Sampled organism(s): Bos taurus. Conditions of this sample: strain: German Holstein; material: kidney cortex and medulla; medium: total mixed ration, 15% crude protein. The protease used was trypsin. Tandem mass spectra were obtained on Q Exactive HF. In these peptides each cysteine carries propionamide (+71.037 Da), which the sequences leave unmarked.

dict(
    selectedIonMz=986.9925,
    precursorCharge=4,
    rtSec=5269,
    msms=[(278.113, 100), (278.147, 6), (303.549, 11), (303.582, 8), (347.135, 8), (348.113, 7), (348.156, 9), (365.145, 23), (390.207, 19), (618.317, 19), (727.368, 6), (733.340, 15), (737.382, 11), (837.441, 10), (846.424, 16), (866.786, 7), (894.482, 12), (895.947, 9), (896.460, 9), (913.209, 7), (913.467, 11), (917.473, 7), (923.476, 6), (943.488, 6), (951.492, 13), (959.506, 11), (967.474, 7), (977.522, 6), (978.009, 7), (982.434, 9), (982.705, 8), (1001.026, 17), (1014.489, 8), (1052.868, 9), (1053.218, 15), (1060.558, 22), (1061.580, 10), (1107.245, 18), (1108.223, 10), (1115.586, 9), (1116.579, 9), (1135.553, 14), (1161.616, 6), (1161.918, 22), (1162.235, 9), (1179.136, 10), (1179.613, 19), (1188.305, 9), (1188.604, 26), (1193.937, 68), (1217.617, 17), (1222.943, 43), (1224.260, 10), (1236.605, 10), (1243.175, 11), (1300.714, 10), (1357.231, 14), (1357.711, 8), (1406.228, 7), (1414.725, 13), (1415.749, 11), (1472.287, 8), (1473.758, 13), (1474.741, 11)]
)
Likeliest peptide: NYSPYYNTIDDLKDQIVDLTVGNNKTLLDIDNTR via the M+1 peak (tentative); alternatively NYSPYYN(+0.98)TIDDLKDQIVDLTVGNNKTLLDIDNTR (speculative); alternatively NYSPYYNTIDDLKDQ(+0.98)IVDLTVGNNKTLLDIDNTR (speculative)
Taxon: Homo sapiens
Peaks accounted for for the leading candidate: y3 (390.207), y5 (618.317), y6 (733.340), y7 (846.424), y8 (959.506), y9 (1060.558), y13 (1473.758), y13++ (737.382), y15++ (837.441), y17++ (951.492), y18++ (1001.026), y22++ (1243.175), y24++ (1357.231), y25++ (1414.725), y25+++ (943.488), y28+++ (1052.868), y29+++ (1107.245), y31+++ (1193.937), y32+++ (1222.943), b2 (278.113), b3 (365.145), y25-NH3++ (1406.228), b3-H2O (347.135), b3-NH3 (348.113), internal YSP (348.156)